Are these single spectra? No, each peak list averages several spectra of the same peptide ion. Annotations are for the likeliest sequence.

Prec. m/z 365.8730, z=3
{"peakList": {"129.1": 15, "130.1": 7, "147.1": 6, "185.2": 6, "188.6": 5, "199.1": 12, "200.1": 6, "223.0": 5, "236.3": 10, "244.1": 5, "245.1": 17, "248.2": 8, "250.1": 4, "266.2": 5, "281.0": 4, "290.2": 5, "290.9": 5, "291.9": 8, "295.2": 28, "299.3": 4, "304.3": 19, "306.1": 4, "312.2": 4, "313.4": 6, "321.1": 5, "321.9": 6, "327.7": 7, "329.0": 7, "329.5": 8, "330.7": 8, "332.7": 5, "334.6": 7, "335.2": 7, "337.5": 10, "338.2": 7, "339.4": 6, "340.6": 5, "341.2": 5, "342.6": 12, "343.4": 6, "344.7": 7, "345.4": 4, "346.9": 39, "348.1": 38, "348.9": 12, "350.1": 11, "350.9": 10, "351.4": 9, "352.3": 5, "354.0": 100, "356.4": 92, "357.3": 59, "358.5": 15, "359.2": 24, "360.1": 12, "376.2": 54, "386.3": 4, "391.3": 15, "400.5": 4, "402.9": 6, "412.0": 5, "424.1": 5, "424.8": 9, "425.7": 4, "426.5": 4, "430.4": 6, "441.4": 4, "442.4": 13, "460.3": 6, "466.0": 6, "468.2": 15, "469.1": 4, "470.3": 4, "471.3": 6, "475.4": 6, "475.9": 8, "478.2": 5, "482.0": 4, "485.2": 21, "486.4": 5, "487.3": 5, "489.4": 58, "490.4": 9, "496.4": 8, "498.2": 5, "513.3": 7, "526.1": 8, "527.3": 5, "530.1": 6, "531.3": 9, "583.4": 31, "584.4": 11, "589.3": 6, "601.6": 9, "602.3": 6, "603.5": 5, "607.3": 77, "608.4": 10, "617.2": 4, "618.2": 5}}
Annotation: {"y1+ +K": 147.1, "y2+ +T": 248.2, "y3+ +Q": 376.2, "y4+ +I": 489.4, "y4++": 245.1, "b3+ +KVY": 391.3, "b4+ +S": 478.2, "b5+ +E": 607.3, "b5++": 304.3, "b7++ +IQ": 424.8, "y1-H2O+": 129.1, "y3-NH3+": 359.2, "y4+ M+1": 490.4, "b5+ M+1": 608.4}
Candidates, best first:
  KVYSEIQTK - near certain
Modified residues: none; Chemical formula: C49H82N12O16; Calculated monoisotopic mass: 1094.5972 Da; Protein match: Curved DNA-binding protein (cdb4, Q09184); Protein positions: 266-274; Taxon: Schizosaccharomyces pombe

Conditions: This sample is of Schizosaccharomyces pombe origin. Fragment ions were generated by CID. Expect fragment mass errors of up to 0.5 m/z.